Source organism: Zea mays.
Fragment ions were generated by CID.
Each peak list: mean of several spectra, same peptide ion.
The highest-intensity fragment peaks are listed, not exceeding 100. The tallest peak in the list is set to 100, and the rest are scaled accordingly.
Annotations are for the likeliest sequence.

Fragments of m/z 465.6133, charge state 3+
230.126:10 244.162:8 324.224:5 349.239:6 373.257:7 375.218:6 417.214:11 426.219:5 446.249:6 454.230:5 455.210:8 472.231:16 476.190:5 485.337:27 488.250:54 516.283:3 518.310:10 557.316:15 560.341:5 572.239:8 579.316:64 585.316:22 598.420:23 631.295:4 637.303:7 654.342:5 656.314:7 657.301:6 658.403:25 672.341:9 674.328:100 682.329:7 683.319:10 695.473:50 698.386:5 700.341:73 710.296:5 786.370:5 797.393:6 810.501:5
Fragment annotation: 244.162 (y2 +PK), 485.337 (y4 +LK), 598.420 (y5 +L), 695.473 (y6 +P), 810.501 (y7 +D), 472.231 (b4), 585.316 (b5 +L), 700.341 (b6 +D), 797.393 (b7 +P), 455.210 (b4-17), 682.329 (b6-18), 683.319 (b6-17), 557.316 (a5), 672.341 (a6), 324.224 (internal PLL)
Call: KVN(+0.98)ELDPLLKPK (almost certain)
Modified residues: deamidation on N3 | Formula: C64H111N15O19 | Share of listed intensity explained: 43% | Bonds covered: 6 of 11 | Protein match: Phenylalanine/tyrosine ammonia-lyase (PAL1, Q8VXG7) | Residues: 323-334 | Order not shown by the fragments: K1-E4, L9-K10, P11-K12